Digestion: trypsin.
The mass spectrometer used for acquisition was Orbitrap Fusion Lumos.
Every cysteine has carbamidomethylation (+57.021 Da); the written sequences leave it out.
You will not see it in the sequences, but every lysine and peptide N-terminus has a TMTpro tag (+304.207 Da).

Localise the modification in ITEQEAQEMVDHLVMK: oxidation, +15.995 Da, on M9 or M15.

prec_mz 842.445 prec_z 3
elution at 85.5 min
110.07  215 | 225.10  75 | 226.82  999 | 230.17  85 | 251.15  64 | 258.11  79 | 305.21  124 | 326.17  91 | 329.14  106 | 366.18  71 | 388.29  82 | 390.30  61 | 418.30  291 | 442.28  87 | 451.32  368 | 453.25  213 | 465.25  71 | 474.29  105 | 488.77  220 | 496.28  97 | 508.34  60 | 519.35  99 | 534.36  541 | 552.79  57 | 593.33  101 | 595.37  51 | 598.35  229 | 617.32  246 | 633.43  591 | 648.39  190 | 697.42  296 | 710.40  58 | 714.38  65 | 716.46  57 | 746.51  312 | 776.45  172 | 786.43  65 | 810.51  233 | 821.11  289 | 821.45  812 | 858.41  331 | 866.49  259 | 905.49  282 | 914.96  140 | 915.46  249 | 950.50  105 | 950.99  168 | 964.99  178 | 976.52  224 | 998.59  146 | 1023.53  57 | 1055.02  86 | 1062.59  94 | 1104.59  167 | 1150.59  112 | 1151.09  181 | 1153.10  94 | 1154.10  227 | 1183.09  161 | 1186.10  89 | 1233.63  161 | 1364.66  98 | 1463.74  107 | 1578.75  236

M15, not M9, is consistent with y3+ at 697.42, b12++ at 858.41 and b11+ at 1578.75. The peptide is ITEQEAQEMVDHLVM(+15.99)K; the site is M15.

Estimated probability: 99%
What each peak is:
ion	m/z
precursor-CH4SO+++ iso1	821.45
y3-CH4SO+	633.43
y2-CH4SO+	534.36
y1+	451.32
b12++	858.41
y4-CH4SO+	746.51
y3+	697.42
b1+	418.30
precursor-CH4SO+++	821.11
b5+	905.49
b13++ iso1	915.46
b11+	1578.75
y4+	810.51
y2+	598.35
b6+	976.52
Imm-H	110.07
b3+	648.39
b4+	776.45
b7+	1104.59
b8+	1233.63
y6-CH4SO+	998.59
b13++	914.96
intact tag	305.21
b10+	1463.74
internal QEA	329.14
y5++	474.29
b2+	519.35
b9+	1364.66
y6+	1062.59
internal DHL	366.18
internal VDHL	465.25
a1+	390.30